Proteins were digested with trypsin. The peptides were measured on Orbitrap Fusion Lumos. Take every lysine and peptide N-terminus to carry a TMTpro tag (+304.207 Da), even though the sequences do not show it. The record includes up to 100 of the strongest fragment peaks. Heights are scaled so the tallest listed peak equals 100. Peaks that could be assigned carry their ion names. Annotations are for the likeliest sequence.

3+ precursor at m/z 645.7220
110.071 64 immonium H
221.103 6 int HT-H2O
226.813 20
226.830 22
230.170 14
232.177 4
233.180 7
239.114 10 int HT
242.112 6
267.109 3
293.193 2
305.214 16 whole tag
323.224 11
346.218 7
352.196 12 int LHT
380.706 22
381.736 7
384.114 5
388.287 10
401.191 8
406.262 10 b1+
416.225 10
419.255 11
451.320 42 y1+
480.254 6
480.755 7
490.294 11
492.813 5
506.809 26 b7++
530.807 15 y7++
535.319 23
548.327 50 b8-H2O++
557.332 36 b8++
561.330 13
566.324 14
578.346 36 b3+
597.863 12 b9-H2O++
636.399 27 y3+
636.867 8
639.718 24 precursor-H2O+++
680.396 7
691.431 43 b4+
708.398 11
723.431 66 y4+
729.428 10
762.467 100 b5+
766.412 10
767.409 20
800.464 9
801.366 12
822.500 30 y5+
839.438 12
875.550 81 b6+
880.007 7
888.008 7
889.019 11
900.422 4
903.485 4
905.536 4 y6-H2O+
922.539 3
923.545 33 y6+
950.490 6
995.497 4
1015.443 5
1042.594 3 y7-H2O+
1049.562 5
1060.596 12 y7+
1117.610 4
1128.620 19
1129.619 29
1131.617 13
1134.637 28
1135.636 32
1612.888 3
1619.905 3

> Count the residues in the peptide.
Residues: 13.

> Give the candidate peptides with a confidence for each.
TTALALHTVSGQK (almost certain)